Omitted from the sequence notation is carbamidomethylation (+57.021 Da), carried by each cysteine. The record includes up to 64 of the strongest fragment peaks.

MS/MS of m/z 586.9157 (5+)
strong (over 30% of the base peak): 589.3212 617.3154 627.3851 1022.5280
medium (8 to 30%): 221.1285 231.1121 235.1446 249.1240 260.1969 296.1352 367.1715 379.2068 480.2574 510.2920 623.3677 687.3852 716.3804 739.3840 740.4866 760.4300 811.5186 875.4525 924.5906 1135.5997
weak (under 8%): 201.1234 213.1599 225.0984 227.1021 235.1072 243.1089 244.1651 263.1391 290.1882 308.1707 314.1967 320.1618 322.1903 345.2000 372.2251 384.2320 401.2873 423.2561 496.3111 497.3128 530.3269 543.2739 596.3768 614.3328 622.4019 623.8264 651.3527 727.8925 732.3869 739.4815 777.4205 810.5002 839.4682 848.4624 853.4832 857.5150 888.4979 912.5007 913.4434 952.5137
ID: ASHAIHVPVKDALDVNQIFDHISYLK
Chance of being right: 99%
Also possible: -
Modifications: none; Elemental formula: C134H208N36O38; Precursor error: -1.0 ppm; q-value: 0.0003
Marked peaks:
201.1234  IS internal
225.0984  SH internal
243.1089  NQ internal
260.1969  y2
296.1352  b3
367.1715  b4
379.2068  y9+++
423.2561  y3
480.2574  b5
510.2920  y4
589.3212  a6
617.3154  b6
623.3677  y5
623.8264  y10-NH3++
716.3804  b7
727.8925  b14++
760.4300  y6
777.4205  b15++
875.4525  y7
912.5007  b9
1022.5280  y8
1135.5997  y9

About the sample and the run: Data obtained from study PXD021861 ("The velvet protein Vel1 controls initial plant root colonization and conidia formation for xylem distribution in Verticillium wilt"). Organism of origin: Verticillium dahliae JR2. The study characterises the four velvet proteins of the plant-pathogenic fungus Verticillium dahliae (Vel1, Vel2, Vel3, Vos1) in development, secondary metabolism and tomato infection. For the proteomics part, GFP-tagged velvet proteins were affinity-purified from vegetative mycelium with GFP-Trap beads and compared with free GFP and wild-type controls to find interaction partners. Proteins were cut into peptides with trypsin. Measured on Q Exactive HF. Charge deconvolution was applied to those fragments whose charge was readable.